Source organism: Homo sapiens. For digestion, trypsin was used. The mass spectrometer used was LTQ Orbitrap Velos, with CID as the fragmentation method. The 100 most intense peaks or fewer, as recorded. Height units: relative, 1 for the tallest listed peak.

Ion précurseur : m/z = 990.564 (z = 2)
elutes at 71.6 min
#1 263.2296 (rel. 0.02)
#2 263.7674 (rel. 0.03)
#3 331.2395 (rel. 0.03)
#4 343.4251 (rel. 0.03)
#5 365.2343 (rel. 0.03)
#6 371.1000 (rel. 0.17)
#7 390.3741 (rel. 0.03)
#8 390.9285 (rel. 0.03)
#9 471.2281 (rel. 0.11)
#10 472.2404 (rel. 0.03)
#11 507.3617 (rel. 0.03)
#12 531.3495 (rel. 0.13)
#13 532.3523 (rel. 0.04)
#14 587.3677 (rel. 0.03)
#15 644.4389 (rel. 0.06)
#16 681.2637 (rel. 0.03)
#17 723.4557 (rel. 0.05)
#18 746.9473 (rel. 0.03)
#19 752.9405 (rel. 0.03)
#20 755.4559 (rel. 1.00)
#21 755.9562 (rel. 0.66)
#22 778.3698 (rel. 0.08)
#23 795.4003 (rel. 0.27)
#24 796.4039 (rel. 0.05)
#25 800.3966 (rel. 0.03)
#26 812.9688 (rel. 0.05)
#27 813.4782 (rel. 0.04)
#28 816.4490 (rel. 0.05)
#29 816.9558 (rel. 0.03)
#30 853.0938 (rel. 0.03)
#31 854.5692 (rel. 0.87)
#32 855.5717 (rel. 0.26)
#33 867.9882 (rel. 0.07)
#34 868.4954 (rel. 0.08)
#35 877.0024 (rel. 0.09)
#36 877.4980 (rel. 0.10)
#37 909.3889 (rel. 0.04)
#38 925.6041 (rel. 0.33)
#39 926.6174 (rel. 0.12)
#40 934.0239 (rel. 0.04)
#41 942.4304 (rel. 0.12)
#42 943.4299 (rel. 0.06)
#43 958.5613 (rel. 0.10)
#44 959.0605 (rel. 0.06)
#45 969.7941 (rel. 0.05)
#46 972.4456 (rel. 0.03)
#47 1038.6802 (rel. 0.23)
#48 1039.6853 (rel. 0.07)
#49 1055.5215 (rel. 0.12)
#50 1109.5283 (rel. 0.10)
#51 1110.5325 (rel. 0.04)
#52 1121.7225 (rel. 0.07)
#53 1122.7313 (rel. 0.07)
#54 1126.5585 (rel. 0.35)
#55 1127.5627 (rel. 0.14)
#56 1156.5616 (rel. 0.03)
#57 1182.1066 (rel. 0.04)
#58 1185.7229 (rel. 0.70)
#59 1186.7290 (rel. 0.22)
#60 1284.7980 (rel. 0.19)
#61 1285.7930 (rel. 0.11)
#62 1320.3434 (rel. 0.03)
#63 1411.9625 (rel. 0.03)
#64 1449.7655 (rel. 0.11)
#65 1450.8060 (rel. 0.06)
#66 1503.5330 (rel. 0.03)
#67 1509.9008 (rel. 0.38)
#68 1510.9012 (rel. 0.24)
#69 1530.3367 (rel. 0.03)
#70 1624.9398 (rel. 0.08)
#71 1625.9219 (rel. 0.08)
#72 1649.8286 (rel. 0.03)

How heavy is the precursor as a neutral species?
The m/z less the proton mass (1.00728), all multiplied by 2, is 1979.113 Da.

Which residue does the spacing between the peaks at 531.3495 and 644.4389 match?
The gap equals 113.0894 and corresponds to leucine or isoleucine (L/I), which has a residue mass of 113.0841.

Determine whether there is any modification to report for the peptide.
Yes (oxidation on M8).

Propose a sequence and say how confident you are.
INQDPQVM[Oxidation]LAPLISIALK
Reliability: high, 99%
Other possibilities: none in contention

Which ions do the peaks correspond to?
* 331.2395 = y3
* 471.2281 = b4
* 531.3495 = y5
* 532.3523 = y5 13C
* 644.4389 = y6
* 723.4557 = y14-CH4SO 2+
* 746.9473 = y14-NH3 2+
* 755.4559 = y14 2+
* 755.9562 = y14 2+ 13C
* 778.3698 = b7-NH3
* 795.4003 = b7
* 796.4039 = b7 13C
* 812.9688 = y15 2+
* 854.5692 = y8
* 855.5717 = y8 13C
* 867.9882 = y16-H2O 2+
* 868.4954 = y16-H2O 2+ 13C
* 877.0024 = y16 2+
* 877.4980 = y16 2+ 13C
* 925.6041 = y9
* 934.0239 = y17 2+
* 942.4304 = b8
* 943.4299 = b8 13C
* 958.5613 = prec-CH4SO 2+
* 959.0605 = prec-CH4SO 2+ 13C
* 1038.6802 = y10
* 1039.6853 = y10 13C
* 1055.5215 = b9
* 1109.5283 = b10-NH3
* 1110.5325 = b10-NH3 13C
* 1121.7225 = y11-CH4SO
* 1122.7313 = y11-CH4SO 13C
* 1126.5585 = b10
* 1127.5627 = b10 13C
* 1185.7229 = y11
* 1186.7290 = y11 13C
* 1284.7980 = y12
* 1285.7930 = y12 13C
* 1449.7655 = b13
* 1509.9008 = y14
* 1510.9012 = y14 13C
* 1624.9398 = y15

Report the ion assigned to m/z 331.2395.
Ion y3 is the peak at m/z 331.2395: the last 3 residues (ALK), charge 1+.